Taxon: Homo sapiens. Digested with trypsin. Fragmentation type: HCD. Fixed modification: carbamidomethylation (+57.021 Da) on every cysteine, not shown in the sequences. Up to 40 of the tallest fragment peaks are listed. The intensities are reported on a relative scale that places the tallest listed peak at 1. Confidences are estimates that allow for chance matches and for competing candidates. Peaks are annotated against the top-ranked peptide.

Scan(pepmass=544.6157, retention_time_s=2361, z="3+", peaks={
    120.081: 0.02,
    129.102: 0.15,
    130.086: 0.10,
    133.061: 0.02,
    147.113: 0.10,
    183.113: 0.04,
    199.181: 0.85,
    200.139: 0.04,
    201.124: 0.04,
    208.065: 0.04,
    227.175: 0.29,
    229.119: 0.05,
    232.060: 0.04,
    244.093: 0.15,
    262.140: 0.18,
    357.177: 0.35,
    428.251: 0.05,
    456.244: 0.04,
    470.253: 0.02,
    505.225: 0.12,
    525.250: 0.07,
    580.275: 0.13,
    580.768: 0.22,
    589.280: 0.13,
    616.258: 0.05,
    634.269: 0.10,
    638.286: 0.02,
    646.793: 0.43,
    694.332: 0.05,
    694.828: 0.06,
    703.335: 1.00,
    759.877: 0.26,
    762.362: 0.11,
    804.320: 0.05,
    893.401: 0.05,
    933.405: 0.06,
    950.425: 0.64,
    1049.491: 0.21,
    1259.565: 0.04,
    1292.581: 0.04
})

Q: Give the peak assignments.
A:
147.113,y(1)
262.140,y(2)
505.225,y(4)
634.269,y(5)
762.362,y(6)
893.401,y(7)
950.425,y(8)
1049.491,y(9)
525.250,y(9) 2+
589.280,y(10) 2+
1292.581,y(11)
646.793,y(11) 2+
703.335,y(12) 2+
759.877,y(13) 2+
227.175,b(2)
129.102,y(1)-H2O
130.086,y(1)-NH3
616.258,y(5)-H2O
933.405,y(8)-NH3
580.275,y(10)-H2O 2+
580.768,y(10)-NH3 2+
638.286,y(11)-NH3 2+
694.332,y(12)-H2O 2+
694.828,y(12)-NH3 2+
199.181,a(2)
201.124,internal LD-CO
229.119,internal LD
244.093,internal DQ
357.177,internal LDQ
456.244,internal LDQV

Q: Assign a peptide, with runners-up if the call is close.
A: LLLDQVGMKENEDK
ID confidence: very strong

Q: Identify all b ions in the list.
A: b2.

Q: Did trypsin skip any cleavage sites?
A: Number missed: 1, directly after K9.